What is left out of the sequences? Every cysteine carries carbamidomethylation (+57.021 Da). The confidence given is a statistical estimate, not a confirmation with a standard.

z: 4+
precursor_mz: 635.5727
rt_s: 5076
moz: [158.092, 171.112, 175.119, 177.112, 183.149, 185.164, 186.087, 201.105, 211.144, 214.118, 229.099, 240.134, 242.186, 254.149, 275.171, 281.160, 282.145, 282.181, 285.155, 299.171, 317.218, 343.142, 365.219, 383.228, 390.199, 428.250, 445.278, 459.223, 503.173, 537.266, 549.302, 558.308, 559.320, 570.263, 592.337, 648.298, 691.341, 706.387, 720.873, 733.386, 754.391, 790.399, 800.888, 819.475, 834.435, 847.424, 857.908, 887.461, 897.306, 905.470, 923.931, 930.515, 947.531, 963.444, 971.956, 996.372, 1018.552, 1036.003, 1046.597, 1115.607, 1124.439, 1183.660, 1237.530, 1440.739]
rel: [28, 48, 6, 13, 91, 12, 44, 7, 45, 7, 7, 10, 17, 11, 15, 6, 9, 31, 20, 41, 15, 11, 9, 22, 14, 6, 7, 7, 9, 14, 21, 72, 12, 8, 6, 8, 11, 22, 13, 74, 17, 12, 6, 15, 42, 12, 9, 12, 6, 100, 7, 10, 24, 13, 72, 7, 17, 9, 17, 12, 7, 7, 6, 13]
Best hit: AVNALKPMNCPCHVQIFNQGLK (prob. 0.99)
Theoretical neutral mass: 2538.2658 Da
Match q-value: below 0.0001
Protein match: Threonine--tRNA ligase (thrS, Q5LTX8)
Residues: 335-356
Taxon: Ruegeria pomeroyi
Measured neutral mass: 2538.262 Da
Annotated peaks: b2 (171.112) | y2-H2O (242.186) | b3 (285.155) | NAL internal (299.171) | y3 (317.218) | PMN internal (343.142) | y4-NH3 (428.250) | y4 (445.278) | PMNC internal (503.173) | y5 (559.320) | y10^2 (592.337) | y6 (706.387) | y12^2 (720.873) | y20^3 (790.399) | y13^2 (800.888) | y7 (819.475) | y14^2 (857.908) | y8 (947.531) | y16-NH3^2 (963.444) | y16^2 (971.956) | y17^2 (1036.003) | y9 (1046.597) | y10 (1183.660) | y12 (1440.739)
Probably co-isolated: GVPIATPVFDGAK (2+, m/z 636.35): b3 (254.149) | y3 (275.171) | y4 (390.199) | y5 (537.266) | y7 (733.386) | y8 (834.435) | y9 (905.470) | y10 (1018.552) | y11 (1115.607)

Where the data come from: Species listed for the study: Alteromonas macleodii and Ruegeria pomeroyi DSS-3. Proteolytic enzyme: trypsin. Tandem mass spectra were obtained on Orbitrap Fusion.